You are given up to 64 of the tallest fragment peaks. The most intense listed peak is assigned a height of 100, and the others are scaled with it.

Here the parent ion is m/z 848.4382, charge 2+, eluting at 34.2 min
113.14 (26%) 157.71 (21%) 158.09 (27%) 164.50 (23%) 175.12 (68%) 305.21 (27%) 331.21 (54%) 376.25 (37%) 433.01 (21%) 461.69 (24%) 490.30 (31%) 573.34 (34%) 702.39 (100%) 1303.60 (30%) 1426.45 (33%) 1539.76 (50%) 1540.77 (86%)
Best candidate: (+304.21)-ANQNFDEIEGVR (prob. 0.99)
Modifications: a TMTpro tag on the N-terminus
Formula: C66[13C]7H115N19[15N]2O25
Precursor mass error: +4.1 ppm
Matched intensity: 59%
Cleavages seen: 6 of 11
Observed mass: 1694.862 Da
Stretches of unproven order: Q3-D6, I8-E9, G10-V11
Identified fragments:
y1-NH3+: 158.09
y1+: 175.12
intact tag: 305.21
y3+: 331.21
b1+: 376.25
b2+: 490.30
y5+: 573.34
y6+: 702.39
y11-NH3+: 1303.60

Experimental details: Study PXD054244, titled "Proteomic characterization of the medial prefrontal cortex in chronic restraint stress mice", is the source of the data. In terms of species, the sample is from Mus musculus. Recorded for this sample: material: medial prefrontal cortex. The digesting enzyme was trypsin. The instrument in this experiment was Orbitrap Fusion Lumos.